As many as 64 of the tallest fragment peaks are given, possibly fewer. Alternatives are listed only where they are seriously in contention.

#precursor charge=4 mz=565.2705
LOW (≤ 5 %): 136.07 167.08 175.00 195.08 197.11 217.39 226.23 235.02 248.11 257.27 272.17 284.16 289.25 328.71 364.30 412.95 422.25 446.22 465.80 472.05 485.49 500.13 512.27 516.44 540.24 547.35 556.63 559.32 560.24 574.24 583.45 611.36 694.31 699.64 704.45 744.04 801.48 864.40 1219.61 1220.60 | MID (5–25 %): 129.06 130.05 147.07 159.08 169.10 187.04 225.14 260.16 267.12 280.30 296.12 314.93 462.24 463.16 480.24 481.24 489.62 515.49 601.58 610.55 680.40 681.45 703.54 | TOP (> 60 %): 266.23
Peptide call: HSAPSPPVS(+79.97)VGSEEHPHSVLK, weak; HSAPS(+79.97)PPVSVGSEEHPHSVLK, very weak; HSAPSPPVSVGS(+79.97)EEHPHSVLK, very weak
These differ only in where the modification sits.
Taxon: Mus musculus | Measured neutral mass: 2257.053 Da
Identified fragments for the first candidate:
280.30 → b6-H2O++
680.40 → y6
462.24 → b5-H2O
610.55 → y11++
480.24 → b5
147.07 → y1
129.06 → y1-H2O
681.45 → y6 iso1
225.14 → b2
296.12 → b3
260.16 → y2
694.31 → y13-H3PO4++
446.22 → y4
1219.61 → y11
1220.60 → y11 iso1
744.04 → y14-H3PO4++

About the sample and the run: Sample species: Mus musculus. The measurements were made on Orbitrap Fusion Lumos. Fragments were measured at unit resolution, so match them within 0.5 m/z.